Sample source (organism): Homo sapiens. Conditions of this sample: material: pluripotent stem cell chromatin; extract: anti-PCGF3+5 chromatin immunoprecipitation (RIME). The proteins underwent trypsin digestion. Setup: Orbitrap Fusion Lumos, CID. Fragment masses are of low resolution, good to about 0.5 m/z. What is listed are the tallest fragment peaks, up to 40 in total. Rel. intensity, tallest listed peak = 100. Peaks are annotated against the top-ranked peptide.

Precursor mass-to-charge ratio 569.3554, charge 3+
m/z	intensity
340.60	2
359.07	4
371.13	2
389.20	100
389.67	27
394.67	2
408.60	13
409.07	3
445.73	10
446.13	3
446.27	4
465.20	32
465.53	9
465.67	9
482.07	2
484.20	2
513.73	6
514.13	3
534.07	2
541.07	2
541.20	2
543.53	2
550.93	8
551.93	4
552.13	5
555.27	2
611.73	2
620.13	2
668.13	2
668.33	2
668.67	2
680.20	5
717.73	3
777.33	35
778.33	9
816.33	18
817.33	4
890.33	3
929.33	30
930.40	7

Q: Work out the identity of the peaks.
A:
| m/z | ion |
|---|---|
| 371.13 | y3 |
| 680.20 | y6 |
| 340.60 | y6++ |
| 777.33 | y7 |
| 389.20 | y7++ |
| 890.33 | y8 |
| 445.73 | y8++ |
| 816.33 | b5 |
| 408.60 | b5++ |
| 929.33 | b6 |
| 465.20 | b6++ |
| 513.73 | b7++ |
| 611.73 | b9++ |
| 668.33 | b10++ |
| 717.73 | b11++ |
| 778.33 | y7 isotope |
| 817.33 | b5 isotope |
| 930.40 | b6 isotope |

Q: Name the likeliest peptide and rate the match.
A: (tmtpro)-VESPVLPPVLVPR (99%)

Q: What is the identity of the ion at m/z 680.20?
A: The peak at m/z 680.20 is y6: the last 6 residues (PVLVPR), charge 1+.

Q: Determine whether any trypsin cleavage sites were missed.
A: No site was missed.

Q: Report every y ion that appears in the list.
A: y3, y6, y7 and y8.

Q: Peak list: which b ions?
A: b5, b6, b7, b9, b10 and b11.